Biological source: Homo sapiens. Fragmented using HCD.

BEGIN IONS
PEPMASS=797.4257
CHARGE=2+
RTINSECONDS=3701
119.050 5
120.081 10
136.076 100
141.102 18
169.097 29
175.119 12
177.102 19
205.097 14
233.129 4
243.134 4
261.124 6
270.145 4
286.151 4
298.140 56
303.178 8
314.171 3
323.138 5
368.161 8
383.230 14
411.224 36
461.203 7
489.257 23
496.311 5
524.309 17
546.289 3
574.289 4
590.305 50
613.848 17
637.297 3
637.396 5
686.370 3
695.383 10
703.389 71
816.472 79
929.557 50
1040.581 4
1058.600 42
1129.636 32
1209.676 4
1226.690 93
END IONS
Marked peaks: {"175.119": "y1 +R", "303.178": "y2 +Q", "489.257": "y3 +W", "590.305": "y4 +T", "703.389": "y5 +L", "816.472": "y6 +I", "929.557": "y7 +I", "1058.600": "y8 +E", "1129.636": "y9 +A", "1226.690": "y10 +P", "613.848": "y10^2", "695.383": "y11^2 +Y", "205.097": "b2 +GF", "368.161": "b3 +Y", "286.151": "y2-17", "1040.581": "y8-18", "177.102": "a2", "141.102": "internal PA-28", "169.097": "internal PA", "233.129": "internal YP-28", "243.134": "internal EI", "261.124": "internal YP", "298.140": "internal PAE", "314.171": "internal AEI", "411.224": "internal PAEI", "461.203": "internal YPAE", "524.309": "internal PAEII", "637.396": "internal PAEIIL", "120.081": "immonium F", "136.076": "immonium Y"}
Match: GFYPAEIILTWQR - high
Formula: C77H112N18O19
Taxon: Homo sapiens
Order not fixed by the main ion series: G1-F2